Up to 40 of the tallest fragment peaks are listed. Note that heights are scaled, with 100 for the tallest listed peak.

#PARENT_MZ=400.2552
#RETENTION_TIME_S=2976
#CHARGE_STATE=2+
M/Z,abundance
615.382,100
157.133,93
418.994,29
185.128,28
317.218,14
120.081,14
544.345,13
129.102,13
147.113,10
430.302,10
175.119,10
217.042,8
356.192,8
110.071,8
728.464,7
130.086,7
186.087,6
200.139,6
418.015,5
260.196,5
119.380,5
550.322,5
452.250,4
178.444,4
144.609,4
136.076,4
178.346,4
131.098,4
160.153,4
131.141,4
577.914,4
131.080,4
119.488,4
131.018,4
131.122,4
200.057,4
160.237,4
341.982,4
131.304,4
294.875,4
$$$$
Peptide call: ALANLGLK
Estimated probability: 0.99
Mass error: -0.6 ppm | Matched intensity: 66% | Bonds covered: 7 of 7 | From protein: Nascent polypeptide-associated complex subunit alpha (A0A0F7SJD4) | Protein's organism: Phaffia rhodozyma | Precursor neutral mass: 798.496 Da | Order not shown by the fragments: none
Marked peaks: 147.113 [y1], 260.196 [y2], 317.218 [y3], 430.302 [y4], 544.345 [y5], 615.382 [y6], 728.464 [y7], 185.128 [b2], 129.102 [y1-18], 130.086 [y1-17], 157.133 [a2], 186.087 [int. AN], 356.192 [int. ANLG]

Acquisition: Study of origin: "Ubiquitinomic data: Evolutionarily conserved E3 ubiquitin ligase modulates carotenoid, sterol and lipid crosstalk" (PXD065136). Taxon: Phaffia rhodozyma. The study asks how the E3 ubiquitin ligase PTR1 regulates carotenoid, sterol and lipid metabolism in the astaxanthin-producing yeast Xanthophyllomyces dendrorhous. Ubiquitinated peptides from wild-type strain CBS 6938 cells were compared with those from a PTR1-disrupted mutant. Experimental condition: strain: CBS 6938; material: cells; time: 12 h culture; extract: K-ε-GG ubiquitin remnant peptide enrichment. The digestion used trypsin. Recorded with HCD fragmentation (instrument: Q Exactive HF-X).